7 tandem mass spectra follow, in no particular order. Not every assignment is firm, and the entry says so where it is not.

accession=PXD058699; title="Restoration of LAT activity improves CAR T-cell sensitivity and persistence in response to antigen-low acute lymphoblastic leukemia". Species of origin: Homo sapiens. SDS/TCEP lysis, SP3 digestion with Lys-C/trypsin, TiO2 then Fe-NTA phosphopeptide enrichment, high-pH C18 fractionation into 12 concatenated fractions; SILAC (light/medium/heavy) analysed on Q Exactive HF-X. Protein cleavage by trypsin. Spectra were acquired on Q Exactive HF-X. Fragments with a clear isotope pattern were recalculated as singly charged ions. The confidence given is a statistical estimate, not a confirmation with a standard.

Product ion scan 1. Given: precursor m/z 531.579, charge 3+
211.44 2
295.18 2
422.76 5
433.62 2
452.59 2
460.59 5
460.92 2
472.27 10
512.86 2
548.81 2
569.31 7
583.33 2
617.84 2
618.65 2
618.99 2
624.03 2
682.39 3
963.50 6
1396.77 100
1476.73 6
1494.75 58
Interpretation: S[+79.9663]R[+6.0201]S[+79.9663]HDR[+6.0201]LPYQR[+6.0201]
Assignment confidence: 90%
Elemental formula: C41[13C]18H97N23O24P2
Matched intensity: 13%
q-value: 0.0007
Observed mass: 1591.715 Da
What each peak is: 422.76 [y(6)^2], 472.27 [y(3)], 548.81 [y(8)^2], 569.31 [y(4)], 583.33 [y(9)-98^2], 682.39 [y(5)]

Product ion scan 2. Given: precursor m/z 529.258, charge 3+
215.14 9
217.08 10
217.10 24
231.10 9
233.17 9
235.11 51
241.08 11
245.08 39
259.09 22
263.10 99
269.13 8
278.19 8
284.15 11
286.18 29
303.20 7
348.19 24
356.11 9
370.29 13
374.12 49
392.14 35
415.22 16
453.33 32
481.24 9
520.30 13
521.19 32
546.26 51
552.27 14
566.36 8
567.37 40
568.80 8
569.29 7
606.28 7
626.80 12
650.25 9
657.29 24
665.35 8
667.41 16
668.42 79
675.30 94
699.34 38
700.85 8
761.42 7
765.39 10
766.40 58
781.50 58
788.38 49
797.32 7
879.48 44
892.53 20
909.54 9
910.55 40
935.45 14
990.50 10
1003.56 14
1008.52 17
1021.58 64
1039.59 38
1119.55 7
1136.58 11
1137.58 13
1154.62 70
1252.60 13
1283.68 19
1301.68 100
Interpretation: SVFDEELTNT[+79.9663]SK[+4.0251]K[+4.0251]
Assignment confidence: 85%
Not ruled out: SVFDEELTNTS[+79.9663]K[+4.0251]K[+4.0251] (confidence 15%)
Elemental formula: C64H97[2H]8N16O28P
Matched intensity: 47%
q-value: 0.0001
Observed mass: 1584.752 Da
What each peak is, assuming the first: 356.11 [int. DEE-18], 370.29 [y(3)], 374.12 [int. DEE], 392.14 [int. FDE], 453.33 [y(4)-98], 520.30 [y(9)-98^2], 521.19 [int. FDEE], 567.37 [y(5)-98], 569.29 [y(9)^2], 626.80 [y(10)^2], 665.35 [y(5)], 668.42 [y(6)-98], 766.40 [y(6)], 781.50 [y(7)-98], 879.48 [y(7)], 910.55 [y(8)-98], 990.50 [y(8)-18], 1008.52 [y(8)], 1039.59 [y(9)-98], 1119.55 [y(9)-18], 1137.58 [y(9)], 1154.62 [y(10)-98], 1252.60 [y(10)], 1301.68 [y(11)-98]

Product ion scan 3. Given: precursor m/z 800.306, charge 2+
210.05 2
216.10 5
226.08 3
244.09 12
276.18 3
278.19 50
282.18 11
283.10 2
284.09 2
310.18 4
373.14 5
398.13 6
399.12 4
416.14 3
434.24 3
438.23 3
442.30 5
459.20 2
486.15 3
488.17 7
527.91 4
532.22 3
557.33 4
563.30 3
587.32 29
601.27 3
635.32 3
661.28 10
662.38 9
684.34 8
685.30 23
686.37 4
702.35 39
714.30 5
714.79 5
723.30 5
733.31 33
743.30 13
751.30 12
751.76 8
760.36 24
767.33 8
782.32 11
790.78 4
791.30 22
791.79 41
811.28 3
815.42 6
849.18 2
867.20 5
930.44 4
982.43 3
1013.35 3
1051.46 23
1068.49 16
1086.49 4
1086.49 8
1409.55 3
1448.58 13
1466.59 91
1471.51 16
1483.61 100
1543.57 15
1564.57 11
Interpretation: QGDDSS[+79.9663]DEEDK[+4.0251]ER[+6.0201]
Assignment confidence: 90%
Not ruled out: QGDDS[+79.9663]SDEEDK[+4.0251]ER[+6.0201] (confidence 10%)
Elemental formula: C50[13C]6H85[2H]4N18O34P
Matched intensity: 17%
Observed mass: 1598.597 Da
What each peak is, assuming the first: 283.10 [b(3)-18], 284.09 [b(3)-17], 310.18 [y(2)], 398.13 [b(4)-18], 399.12 [b(4)-17], 416.14 [b(4)], 442.30 [y(3)], 486.15 [b(5)-17], 557.33 [y(4)], 601.27 [y(10)-98^2], 686.37 [y(5)], 751.30 [parent-98^2], 791.30 [parent-18^2], 791.79 [parent-17^2], 815.42 [y(6)], 930.44 [y(7)], 1086.49 [y(9)-98]

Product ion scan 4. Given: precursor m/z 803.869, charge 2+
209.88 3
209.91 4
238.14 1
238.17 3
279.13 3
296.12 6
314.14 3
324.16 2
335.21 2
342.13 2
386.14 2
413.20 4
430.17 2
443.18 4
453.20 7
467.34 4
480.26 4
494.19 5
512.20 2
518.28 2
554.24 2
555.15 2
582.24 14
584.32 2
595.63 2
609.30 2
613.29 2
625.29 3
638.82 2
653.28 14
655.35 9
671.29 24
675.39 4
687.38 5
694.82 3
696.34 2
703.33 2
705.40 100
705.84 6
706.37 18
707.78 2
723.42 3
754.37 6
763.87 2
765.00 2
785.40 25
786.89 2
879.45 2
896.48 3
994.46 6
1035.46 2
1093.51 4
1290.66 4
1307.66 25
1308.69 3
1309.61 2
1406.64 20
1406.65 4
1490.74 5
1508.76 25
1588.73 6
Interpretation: AEPSEVDMNS[+79.9663]PK[+4.0251]SK[+4.0251]
Assignment confidence: 60%
Not ruled out: anything else (confidence 40%)
Observed mass: 1605.723 Da
What each peak is: 238.17 [y(2)], 467.34 [y(4)], 613.29 [b(6)], 694.82 [y(12)-18^2], 896.48 [y(8)-98], 994.46 [y(8)], 1093.51 [y(9)], 1308.69 [y(12)-98], 1309.61 [y(11)], 1406.65 [y(12)]

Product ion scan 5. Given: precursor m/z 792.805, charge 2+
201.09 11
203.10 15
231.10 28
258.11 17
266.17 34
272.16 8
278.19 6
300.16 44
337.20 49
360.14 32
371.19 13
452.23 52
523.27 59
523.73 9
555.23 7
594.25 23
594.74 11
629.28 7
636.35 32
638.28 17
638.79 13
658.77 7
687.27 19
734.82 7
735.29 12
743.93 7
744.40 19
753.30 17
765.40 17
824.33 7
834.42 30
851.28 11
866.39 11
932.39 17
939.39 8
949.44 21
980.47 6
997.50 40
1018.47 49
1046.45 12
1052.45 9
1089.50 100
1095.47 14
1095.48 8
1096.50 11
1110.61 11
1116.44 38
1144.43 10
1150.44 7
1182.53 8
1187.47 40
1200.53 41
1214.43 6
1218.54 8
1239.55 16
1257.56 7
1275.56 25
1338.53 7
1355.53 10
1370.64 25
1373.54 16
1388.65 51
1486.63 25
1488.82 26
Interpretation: LGEAS[+79.9663]DS[+79.9663]ELADADK[+4.0251]
Assignment confidence: 99%
Elemental formula: C57H91[2H]4N15O33P2
Matched intensity: 43%
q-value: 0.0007
Observed mass: 1583.595 Da
What each peak is: 201.09 [int. EA], 258.11 [int. GEA], 266.17 [y(2)], 272.16 [a(3)], 300.16 [b(3)], 337.20 [y(3)], 371.19 [b(4)], 452.23 [y(4)], 523.27 [y(5)], 594.25 [y(11)-98^2], 636.35 [y(6)], 658.77 [y(12)-98^2], 687.27 [y(13)-98^2], 765.40 [y(7)], 834.42 [y(8)-98], 851.28 [b(8)-98], 932.39 [y(8)], 949.44 [y(9)-98], 1116.44 [y(10)-98], 1150.44 [b(11)-98], 1187.47 [y(11)-98], 1373.54 [y(13)-98]

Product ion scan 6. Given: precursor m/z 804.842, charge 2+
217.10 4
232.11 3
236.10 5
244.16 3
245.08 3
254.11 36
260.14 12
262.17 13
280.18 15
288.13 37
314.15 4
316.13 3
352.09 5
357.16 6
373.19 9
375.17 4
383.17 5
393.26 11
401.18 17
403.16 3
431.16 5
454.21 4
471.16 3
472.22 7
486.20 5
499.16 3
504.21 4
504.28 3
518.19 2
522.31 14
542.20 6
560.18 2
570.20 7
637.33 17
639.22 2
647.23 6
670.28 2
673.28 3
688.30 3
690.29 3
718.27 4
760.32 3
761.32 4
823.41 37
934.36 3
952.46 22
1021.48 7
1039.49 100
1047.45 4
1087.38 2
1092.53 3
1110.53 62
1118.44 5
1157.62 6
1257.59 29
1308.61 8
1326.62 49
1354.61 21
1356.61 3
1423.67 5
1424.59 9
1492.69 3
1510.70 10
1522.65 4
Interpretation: SPS[+79.9663]FASEWDEIEK[+4.0251]
Assignment confidence: 95%
Elemental formula: C68H94[2H]4N15O28P
Matched intensity: 77%
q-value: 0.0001
Observed mass: 1607.669 Da
What each peak is: 245.08 [int. DE], 254.11 [b(3)-98], 262.17 [y(2)-18], 280.18 [y(2)], 288.13 [int. EW-28], 316.13 [int. EW], 352.09 [b(3)], 393.26 [y(3)], 401.18 [b(4)-98], 431.16 [int. EWD], 471.16 [a(4)], 472.22 [b(5)-98], 499.16 [b(4)], 518.19 [int. SEWD], 522.31 [y(4)], 542.20 [a(5)], 570.20 [b(5)], 637.33 [y(5)], 639.22 [b(6)-18], 688.30 [b(7)-98], 761.32 [y(12)^2], 823.41 [y(6)], 952.46 [y(7)], 1021.48 [y(8)-18], 1039.49 [y(8)], 1087.38 [b(9)], 1110.53 [y(9)], 1118.44 [b(10)-98], 1257.59 [y(10)], 1326.62 [y(11)-98], 1423.67 [y(12)-98], 1424.59 [y(11)]

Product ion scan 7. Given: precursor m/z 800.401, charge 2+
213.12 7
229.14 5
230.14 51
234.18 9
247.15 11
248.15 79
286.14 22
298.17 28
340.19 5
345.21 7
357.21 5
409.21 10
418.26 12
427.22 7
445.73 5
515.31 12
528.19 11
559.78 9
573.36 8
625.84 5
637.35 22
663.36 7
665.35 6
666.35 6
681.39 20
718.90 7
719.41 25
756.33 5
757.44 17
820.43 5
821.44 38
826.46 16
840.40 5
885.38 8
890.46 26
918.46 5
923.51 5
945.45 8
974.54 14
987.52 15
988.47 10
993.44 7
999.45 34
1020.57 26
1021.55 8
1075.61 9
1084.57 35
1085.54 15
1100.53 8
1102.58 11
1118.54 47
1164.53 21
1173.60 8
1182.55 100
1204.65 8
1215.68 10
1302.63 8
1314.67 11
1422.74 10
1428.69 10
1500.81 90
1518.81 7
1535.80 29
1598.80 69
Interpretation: AVDK[+4.0251]PPS[+79.9663]PSPIEM[+15.9949]K[+4.0251]
Assignment confidence: 99%
Elemental formula: C66H103[2H]8N16O25PS
Matched intensity: 45%
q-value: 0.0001
Observed mass: 1598.787 Da
What each peak is: 234.18 [y(2)-64], 286.14 [b(3)], 298.17 [y(2)], 340.19 [int. PIE], 345.21 [int. DK[+4.0251]P], 409.21 [y(3)-18], 418.26 [b(4)], 427.22 [y(3)], 445.73 [y(8)-98^2], 515.31 [b(5)], 573.36 [y(5)-64], 637.35 [y(5)], 666.35 [y(12)-98^2], 681.39 [b(7)-98], 757.44 [y(7)-64], 821.44 [y(7)], 890.46 [y(8)-98], 945.45 [b(9)-18], 987.52 [y(9)-98], 1075.61 [b(11)-98], 1084.57 [y(10)-98], 1118.54 [y(10)-64], 1164.53 [y(10)-18], 1173.60 [b(11)], 1182.55 [y(10)], 1204.65 [b(12)-98], 1302.63 [b(12)], 1314.67 [y(11)]